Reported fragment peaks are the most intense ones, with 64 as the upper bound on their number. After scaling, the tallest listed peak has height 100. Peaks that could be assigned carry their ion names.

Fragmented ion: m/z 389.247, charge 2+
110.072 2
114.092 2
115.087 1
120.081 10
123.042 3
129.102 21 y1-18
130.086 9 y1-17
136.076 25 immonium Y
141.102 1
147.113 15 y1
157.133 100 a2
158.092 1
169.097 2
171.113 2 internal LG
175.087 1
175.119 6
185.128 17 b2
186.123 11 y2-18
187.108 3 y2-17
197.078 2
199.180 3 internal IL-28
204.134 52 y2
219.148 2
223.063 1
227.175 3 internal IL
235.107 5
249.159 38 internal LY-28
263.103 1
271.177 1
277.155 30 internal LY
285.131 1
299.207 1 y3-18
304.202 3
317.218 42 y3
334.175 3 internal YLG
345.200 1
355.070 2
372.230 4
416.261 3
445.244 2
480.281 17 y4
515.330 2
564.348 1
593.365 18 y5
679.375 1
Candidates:
1. AILYLGK, confident
Mods: none
Molecular formula: C38H64N8O9
Bond coverage: 5 of 6
Measured neutral mass: 776.479 Da
Peptide ends: one end was not made by the enzyme
Order not shown by the fragments: A1-I2

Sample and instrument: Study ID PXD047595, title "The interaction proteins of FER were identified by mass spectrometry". Taxonomy: Arabidopsis thaliana. Proteolysis: trypsin. Setup: Q Exactive Plus, HCD.